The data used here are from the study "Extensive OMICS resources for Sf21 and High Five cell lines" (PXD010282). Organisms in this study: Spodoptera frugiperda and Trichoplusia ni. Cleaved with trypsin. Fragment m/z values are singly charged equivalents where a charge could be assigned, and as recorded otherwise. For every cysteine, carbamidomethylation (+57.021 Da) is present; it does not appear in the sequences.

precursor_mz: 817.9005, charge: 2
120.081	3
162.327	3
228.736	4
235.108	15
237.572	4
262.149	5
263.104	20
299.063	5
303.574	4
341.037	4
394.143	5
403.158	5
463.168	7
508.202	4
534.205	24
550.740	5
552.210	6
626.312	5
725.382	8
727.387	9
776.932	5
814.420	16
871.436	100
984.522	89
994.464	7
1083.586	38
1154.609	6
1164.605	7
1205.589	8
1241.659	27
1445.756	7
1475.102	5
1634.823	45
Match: DFMSAVLGSGSLAHSR (99%)
Chemical formula: C69H111N21O23S; Precursor error: -1.1 ppm; Explained intensity: 73%; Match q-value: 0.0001; Protein match: Insulin receptor substrate 1 (LOC113497656, A0A7E5VXQ7); Protein positions: 473-488; Neutral mass: 1633.786 Da; Residues whose order the peaks leave open: D1-F2, G10-H14, S15-R16
Labelled peaks:
120.081	3 "imm(F)"
162.327	3 "n/a"
228.736	4 "n/a"
235.108	15 "a2"
237.572	4 "n/a"
262.149	5 "y2"
263.104	20 "b2"
299.063	5 "n/a"
303.574	4 "n/a"
341.037	4 "n/a"
394.143	5 "b3"
403.158	5 "n/a"
463.168	7 "b4-H2O"
508.202	4 "n/a"
534.205	24 "b5-H2O"
550.740	5 "n/a"
552.210	6 "b5"
626.312	5 "n/a"
725.382	8 "n/a"
727.387	9 "y7"
776.932	5 "n/a"
814.420	16 "y8"
871.436	100 "y9"
984.522	89 "y10"
994.464	7 "n/a"
1083.586	38 "y11"
1154.609	6 "y12"
1164.605	7 "n/a"
1205.589	8 "n/a"
1241.659	27 "y13"
1445.756	7 "n/a"
1475.102	5 "n/a"
1634.823	45 "n/a"